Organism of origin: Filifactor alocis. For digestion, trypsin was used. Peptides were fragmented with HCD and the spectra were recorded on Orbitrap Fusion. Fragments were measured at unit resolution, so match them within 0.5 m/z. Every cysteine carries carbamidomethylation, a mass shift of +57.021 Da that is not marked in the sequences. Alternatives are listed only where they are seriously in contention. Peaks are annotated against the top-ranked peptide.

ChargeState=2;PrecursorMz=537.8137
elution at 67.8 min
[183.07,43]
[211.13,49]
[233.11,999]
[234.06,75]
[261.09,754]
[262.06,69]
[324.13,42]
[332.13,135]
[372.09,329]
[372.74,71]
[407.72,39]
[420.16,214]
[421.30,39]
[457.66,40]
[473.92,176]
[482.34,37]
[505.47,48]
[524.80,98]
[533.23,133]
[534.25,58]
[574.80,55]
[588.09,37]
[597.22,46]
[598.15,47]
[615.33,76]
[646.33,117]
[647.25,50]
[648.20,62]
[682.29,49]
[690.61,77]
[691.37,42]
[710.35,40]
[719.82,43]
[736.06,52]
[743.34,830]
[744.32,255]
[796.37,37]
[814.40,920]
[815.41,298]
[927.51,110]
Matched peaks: 420.16 is y4, 533.23 is y5, 646.33 is y6, 743.34 is y7, 372.09 is y7^2, 814.40 is y8, 407.72 is y8^2, 927.51 is y9, 261.09 is b2, 332.13 is b3, 796.37 is y8-H2O, 233.11 is a2, 421.30 is y4 M+1, 534.25 is y5 M+1, 647.25 is y6 M+1, 744.32 is y7 M+1, 815.41 is y8 M+1
Rank 1: FLAPLISGEK [0.99]
PTMs: none; Molecular formula: C51H83N11O14; Calculated monoisotopic mass: 1073.6121 Da; Mass error: +0.7 ppm; Bond coverage: 6 of 9; Protein: Acyl-CoA dehydrogenase, C-terminal domain protein (HMPREF0389_00744, D6GPX1); Species: Filifactor alocis